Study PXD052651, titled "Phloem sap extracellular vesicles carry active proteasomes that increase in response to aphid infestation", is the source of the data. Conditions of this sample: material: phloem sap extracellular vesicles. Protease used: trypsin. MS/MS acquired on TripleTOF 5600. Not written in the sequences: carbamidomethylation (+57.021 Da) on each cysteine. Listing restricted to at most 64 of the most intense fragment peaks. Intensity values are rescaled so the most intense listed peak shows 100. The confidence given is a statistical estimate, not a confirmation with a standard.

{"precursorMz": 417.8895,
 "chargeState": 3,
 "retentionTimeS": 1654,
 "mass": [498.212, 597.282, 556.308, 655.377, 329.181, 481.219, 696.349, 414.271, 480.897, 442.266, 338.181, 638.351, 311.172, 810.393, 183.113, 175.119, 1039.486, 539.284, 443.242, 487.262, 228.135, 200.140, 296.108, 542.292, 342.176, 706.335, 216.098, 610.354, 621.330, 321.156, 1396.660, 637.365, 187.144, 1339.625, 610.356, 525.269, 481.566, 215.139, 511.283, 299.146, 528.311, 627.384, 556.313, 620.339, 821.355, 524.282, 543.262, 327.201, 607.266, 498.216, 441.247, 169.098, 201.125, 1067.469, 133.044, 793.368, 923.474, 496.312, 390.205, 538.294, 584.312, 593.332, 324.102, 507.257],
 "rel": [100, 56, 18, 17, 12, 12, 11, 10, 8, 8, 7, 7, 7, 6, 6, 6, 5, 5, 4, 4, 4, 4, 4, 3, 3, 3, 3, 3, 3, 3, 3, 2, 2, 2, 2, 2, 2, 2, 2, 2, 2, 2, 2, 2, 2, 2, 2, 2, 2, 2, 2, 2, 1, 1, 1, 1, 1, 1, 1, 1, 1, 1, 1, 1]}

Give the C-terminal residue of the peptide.
R = arginine.

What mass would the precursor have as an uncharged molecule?
1250.647 Da, which is the difference m/z − 1.00728 multiplied by 3.

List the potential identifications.
1. LTNINVVCYR	very high, 99%

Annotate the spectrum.
175.119 → y1
338.181 → y2
498.212 → y3
597.282 → y4
299.146 → y4++
696.349 → y5
810.393 → y6
923.474 → y7
215.139 → b2
329.181 → b3
442.266 → b4
556.308 → b5
655.377 → b6
321.156 → y2-NH3
793.368 → y6-NH3
311.172 → b3-H2O
538.294 → b5-H2O
539.284 → b5-NH3
637.365 → b6-H2O
638.351 → b6-NH3
187.144 → a2
414.271 → a4
528.311 → a5
627.384 → a6
200.140 → NI-CO internal
216.098 → TN internal
228.135 → NI internal
296.108 → CY-CO internal
324.102 → CY internal
327.201 → INV internal
342.176 → NIN internal
441.247 → NINV internal
133.044 → Imm-C(cam)

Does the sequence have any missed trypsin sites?
No.